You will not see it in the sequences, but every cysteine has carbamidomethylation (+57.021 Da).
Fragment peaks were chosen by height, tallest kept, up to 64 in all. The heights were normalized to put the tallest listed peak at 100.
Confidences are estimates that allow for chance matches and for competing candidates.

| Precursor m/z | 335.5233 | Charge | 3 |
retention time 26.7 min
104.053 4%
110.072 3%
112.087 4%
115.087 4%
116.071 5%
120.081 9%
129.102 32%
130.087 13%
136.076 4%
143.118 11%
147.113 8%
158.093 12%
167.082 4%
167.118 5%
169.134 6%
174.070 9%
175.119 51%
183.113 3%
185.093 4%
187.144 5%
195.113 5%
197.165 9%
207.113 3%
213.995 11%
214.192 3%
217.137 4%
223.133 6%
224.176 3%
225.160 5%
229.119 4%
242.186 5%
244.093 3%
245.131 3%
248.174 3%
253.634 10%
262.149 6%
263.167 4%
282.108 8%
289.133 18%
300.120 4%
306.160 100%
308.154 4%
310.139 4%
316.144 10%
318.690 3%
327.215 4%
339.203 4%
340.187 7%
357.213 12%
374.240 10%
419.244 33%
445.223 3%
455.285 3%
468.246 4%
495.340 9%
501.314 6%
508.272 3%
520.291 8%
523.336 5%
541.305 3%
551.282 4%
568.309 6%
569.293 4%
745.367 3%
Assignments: y1 175.119, y2 306.160, y3 419.244, y4 520.291, b2 242.186, b3 357.213, y1-NH3 158.093, y2-NH3 289.133, y6-H2O 745.367, b2-H2O 224.176, b2-NH3 225.160, b3-H2O 339.203, b3-NH3 340.187, b4-NH3 468.246, b5-H2O 568.309, b5-NH3 569.293, a2 214.192, internal IM-CO 217.137, internal LD 229.119, internal DQ 244.093, internal IM 245.131, immonium M 104.053, immonium R-NH3 112.087
Putative peptide: KLDQTIMR (prob. 99%)
Molecular formula: C42H77N13O13S; Backbone bonds with an ion: 6 of 7; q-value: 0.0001

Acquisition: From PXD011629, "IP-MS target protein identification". Sample details: material: SDS-PAGE gel band of immunoprecipitate; treatment: immunoprecipitation with monoclonal antibody; extract: antibody pull-down, in-gel digest. The protease used was trypsin. Fragmentation mode: HCD.